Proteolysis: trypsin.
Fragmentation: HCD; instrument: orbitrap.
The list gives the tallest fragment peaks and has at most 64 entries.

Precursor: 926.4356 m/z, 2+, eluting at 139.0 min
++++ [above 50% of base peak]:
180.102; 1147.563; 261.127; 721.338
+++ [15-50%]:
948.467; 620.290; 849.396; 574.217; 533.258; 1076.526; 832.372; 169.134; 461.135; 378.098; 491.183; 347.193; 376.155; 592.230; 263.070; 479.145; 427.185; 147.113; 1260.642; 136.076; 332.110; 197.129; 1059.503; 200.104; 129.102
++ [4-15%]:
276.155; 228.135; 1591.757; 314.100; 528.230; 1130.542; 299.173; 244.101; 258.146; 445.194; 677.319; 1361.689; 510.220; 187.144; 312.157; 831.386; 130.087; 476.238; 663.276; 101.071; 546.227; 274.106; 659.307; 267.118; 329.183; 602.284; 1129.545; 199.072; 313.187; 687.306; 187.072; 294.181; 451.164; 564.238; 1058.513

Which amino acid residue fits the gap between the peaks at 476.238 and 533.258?
A difference of 57.020 is observed; it matches glycine (G), residue mass 57.021.

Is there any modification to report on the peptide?
Yes, it is modified: oxidation on M2.

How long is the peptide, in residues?
The peptide has 17 residues.

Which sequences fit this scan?
LM(ox)DDTIAQVQTSGEAEK, probability 0.99

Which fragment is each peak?
147.11 y(1), 276.16 y(2), 347.19 y(3), 476.24 y(4), 533.26 y(5), 620.29 y(6), 721.34 y(7), 849.40 y(8), 948.47 y(9), 1076.53 y(10), 1147.56 y(11), 1260.64 y(12), 1361.69 y(13), 1591.76 y(15), 261.13 b(2), 376.16 b(3), 491.18 b(4), 592.23 b(5), 129.10 y(1)-H2O, 130.09 y(1)-NH3, 258.15 y(2)-H2O, 329.18 y(3)-H2O, 602.28 y(6)-H2O, 831.39 y(8)-H2O, 832.37 y(8)-NH3, 1058.51 y(10)-H2O, 1059.50 y(10)-NH3, 1129.55 y(11)-H2O, 1130.54 y(11)-NH3, 197.13 b(2)-CH4SO, 312.16 b(3)-CH4SO, 427.19 b(4)-CH4SO, 528.23 b(5)-CH4SO, 574.22 b(5)-H2O, 687.31 b(6)-H2O, 564.24 a(5), 187.07 int. GE, 200.10 int. AQ, 228.14 int. QV, 263.07 int. M(ox)D, 274.11 int. SGE, 299.17 int. AQV, 313.19 int. IAQ, 314.10 int. DDT-H2O, 332.11 int. DDT, 378.10 int. M(ox)DD, 445.19 int. DDTI, 479.15 int. M(ox)DDT, 101.07 Q immonium

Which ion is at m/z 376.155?
mz=376.155; ion=b(3); description=the first 3 residues (LMD), charge 1+